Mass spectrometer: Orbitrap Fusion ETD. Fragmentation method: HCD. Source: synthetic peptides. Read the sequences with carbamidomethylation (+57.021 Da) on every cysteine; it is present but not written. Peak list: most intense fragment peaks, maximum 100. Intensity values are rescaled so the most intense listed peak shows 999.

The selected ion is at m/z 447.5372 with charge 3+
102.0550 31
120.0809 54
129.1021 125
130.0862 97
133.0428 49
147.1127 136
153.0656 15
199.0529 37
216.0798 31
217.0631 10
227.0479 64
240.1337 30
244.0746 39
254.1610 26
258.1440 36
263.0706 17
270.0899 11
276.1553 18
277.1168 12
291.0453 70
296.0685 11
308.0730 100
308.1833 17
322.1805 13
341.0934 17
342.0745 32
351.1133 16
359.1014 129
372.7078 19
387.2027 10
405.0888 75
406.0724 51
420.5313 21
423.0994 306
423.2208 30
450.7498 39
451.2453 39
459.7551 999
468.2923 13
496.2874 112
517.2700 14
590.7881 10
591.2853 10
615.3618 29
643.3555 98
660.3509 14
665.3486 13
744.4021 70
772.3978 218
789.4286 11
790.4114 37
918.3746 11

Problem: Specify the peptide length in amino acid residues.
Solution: Length: 10 residues.

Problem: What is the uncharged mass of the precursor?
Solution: First m/z − 1.00728, then × 3: 1339.590 Da.

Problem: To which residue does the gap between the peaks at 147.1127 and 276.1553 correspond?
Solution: For a gap of 129.0426, the match is glutamate (E), with residue mass 129.0426.

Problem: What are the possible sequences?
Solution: CM[+15.9949]DPRLEFEK
Reliability: high, 99%
Alternatives: none

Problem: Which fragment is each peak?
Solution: y1 at 147.1127; y2 at 276.1553; y3 at 423.2208; y5 at 665.3486; y7^2+ at 459.7551; y8^2+ at 517.2700; y9^2+ at 590.7881; b2 at 308.0730; b3 at 423.0994; b7 at 918.3746; y1-H2O at 129.1021; y1-NH3 at 130.0862; y2-H2O at 258.1440; y7-H2O^2+ at 450.7498; y7-NH3^2+ at 451.2453; b2-CH4SO at 244.0746; b3-CH4SO at 359.1014; b3-H2O at 405.0888; a1 at 133.0428; internal-PR at 254.1610; internal-M[+15.9949]D at 263.0706; internal-EF at 277.1168; internal-PRLE at 496.2874; internal-PRLEF at 643.3555; internal-PRLEFE at 772.3978; imm. E at 102.0550; imm. F at 120.0809; y9^2+ 13C at 591.2853

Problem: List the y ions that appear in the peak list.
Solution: y1, y2, y3, y5, y7, y8 and y9.

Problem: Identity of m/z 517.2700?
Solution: m/z 517.2700 corresponds to y8^2+, i.e. the last 8 residues (DPRLEFEK), charge 2+.

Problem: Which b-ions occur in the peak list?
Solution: b2, b3 and b7.

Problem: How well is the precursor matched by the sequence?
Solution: Error -0.2 ppm vs. calculated m/z 447.5373.